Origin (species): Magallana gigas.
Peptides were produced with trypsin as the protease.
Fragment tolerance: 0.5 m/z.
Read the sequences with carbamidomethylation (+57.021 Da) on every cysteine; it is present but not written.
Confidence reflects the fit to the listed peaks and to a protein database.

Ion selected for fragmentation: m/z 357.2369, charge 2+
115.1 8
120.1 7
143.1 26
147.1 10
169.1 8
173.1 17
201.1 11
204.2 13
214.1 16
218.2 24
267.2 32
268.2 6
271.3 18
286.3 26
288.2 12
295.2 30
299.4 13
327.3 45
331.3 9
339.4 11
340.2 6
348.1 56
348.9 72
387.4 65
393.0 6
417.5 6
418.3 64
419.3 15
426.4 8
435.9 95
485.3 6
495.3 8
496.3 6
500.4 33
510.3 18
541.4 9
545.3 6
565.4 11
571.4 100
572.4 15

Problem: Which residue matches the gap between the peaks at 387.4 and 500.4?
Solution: Subtraction gives 113.0, which matches the residue mass of leucine or isoleucine (L/I) (113.1).

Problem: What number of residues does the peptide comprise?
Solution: The peptide has 7 residues.

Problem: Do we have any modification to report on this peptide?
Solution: The answer is no.

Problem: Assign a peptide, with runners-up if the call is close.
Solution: {"AAAIVLR": 0.95}

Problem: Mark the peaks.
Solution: a2 (115.1) | b2 (143.1) | b3 (214.1) | y5++ (286.3) | y2 (288.2) | b4 (327.3) | precursor-H2O++ (348.1) | y3 (387.4) | b5 (426.4) | y4 (500.4) | y5 (571.4) | y5 iso1 (572.4)

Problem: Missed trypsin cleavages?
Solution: No missed sites.